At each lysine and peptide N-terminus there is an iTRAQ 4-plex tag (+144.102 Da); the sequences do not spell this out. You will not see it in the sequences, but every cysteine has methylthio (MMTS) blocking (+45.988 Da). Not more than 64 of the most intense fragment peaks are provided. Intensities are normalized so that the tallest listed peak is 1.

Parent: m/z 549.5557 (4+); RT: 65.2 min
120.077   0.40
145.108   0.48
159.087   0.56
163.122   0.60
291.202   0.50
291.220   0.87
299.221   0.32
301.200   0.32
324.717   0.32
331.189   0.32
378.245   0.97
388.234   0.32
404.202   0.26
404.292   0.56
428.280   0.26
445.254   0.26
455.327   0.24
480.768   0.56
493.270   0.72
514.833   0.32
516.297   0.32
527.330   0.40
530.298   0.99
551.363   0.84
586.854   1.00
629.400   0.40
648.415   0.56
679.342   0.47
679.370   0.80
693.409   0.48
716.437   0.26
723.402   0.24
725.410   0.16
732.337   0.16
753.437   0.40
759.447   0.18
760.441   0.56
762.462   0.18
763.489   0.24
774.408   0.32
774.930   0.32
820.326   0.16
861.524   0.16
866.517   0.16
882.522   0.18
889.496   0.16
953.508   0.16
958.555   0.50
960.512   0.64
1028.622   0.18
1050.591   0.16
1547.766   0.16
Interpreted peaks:
291.220 → y1
404.292 → y2
551.363 → y3
648.415 → y4
324.717 → y4^2
760.441 → b4
889.496 → b5
445.254 → b5^2
960.512 → b6
480.768 → b6^2
530.298 → b7^2
774.408 → b11^2
145.108 → cleaved tag
Ranking:
- LKDDEAVLIM(+15.99)DPFLK	0.90
Calculated monoisotopic mass: 2194.2285 Da | Precursor error: -15.8 ppm | Intensity explained: 34% | Cleavages seen: 8 of 14 | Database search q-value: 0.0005 | Order not shown by the fragments: L1-D4, L8-D11

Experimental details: Biological source: Arabidopsis thaliana. Sample details: material: root; fraction: SCX fraction 48. Cleaved with trypsin. Analysis was carried out on TripleTOF 5600.